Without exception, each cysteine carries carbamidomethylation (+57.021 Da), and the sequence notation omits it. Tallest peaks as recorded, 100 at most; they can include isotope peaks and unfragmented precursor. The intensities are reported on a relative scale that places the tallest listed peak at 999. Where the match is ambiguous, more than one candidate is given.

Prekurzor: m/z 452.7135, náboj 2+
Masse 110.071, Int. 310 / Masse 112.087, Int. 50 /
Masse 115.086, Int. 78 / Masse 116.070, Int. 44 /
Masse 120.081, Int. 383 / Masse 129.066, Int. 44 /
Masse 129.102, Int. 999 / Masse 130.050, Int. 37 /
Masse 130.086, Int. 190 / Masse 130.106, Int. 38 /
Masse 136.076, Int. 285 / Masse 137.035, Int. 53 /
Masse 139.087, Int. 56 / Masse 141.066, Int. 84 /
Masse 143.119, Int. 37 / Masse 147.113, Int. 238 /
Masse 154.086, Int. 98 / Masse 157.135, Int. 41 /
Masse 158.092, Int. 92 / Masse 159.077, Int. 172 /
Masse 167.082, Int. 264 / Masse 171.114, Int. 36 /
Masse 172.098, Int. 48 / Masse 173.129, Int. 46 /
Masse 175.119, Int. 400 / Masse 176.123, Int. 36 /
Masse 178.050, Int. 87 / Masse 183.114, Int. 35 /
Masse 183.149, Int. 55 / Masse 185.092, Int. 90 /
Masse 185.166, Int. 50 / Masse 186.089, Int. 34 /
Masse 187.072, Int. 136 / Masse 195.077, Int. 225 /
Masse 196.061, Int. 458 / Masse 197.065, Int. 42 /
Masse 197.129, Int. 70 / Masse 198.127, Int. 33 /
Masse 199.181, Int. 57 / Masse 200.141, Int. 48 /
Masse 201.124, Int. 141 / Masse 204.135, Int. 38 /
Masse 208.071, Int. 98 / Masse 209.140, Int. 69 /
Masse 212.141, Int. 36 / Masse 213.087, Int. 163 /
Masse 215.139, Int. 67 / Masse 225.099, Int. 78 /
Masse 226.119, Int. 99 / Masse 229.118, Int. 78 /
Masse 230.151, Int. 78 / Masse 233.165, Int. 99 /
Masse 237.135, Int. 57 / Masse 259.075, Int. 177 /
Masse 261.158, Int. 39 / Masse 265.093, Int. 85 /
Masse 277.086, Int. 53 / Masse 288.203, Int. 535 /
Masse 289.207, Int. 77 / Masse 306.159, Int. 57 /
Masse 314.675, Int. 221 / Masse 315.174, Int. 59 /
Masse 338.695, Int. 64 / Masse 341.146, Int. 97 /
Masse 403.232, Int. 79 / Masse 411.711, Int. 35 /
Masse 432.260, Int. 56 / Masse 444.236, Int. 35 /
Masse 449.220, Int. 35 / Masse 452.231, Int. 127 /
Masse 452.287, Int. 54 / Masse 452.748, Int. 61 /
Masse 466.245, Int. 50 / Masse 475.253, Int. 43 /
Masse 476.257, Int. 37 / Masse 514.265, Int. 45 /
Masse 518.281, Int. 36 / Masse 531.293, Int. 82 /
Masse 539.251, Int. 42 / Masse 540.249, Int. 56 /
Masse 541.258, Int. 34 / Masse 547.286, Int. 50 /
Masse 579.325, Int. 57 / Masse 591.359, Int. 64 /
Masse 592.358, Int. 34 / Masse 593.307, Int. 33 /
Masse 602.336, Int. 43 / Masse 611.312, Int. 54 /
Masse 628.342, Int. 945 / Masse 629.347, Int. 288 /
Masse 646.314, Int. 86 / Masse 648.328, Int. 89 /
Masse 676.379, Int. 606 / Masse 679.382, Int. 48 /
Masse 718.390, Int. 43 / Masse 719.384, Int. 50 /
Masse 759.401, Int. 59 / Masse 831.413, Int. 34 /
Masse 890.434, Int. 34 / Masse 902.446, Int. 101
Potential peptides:
- EM(ox)PQDLR, probability 0.99
Molecular formula: C36H61N11O14S
Calculated mass: 903.4120 Da
Precursor error: +0.5 ppm
Matched intensity: 30%
Backbone bonds with an ion: 5 of 6
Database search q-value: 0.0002
Source protein: Small glutamine-rich tetratricopeptide repeat-containing protein alpha (SGTA, O43765)
Position in protein: 70-76
Order not shown by the fragments: E1-M2
Interpreted peaks: Imm-R-NH3 = 112.087; y1-NH3 = 158.092; y1 = 175.119; y1 isotope = 176.123; b2-CH4SO = 213.087; b2-H2O = 259.075; b2 = 277.086; y2 = 288.203; y2 isotope = 289.207; y5-NH3++ = 306.159; y5++ = 314.675; y5++ isotope = 315.174; internal-PQD = 341.146; y3 = 403.232; y4-NH3 = 514.265; y4 = 531.293; y5-NH3 = 611.312; y5 = 628.342; y5 isotope = 629.347

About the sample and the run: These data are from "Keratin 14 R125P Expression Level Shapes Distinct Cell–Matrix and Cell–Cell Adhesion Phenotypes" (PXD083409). Species sampled: Homo sapiens. Recorded for this sample: material: integrin adhesion complexes from keratinocytes; time: 72 h culture; extract: DTBP-crosslinked integrin adhesion complex isolation, in-gel trypsin digestion. Cleaved with trypsin. Mass spectrometer: Q Exactive HF.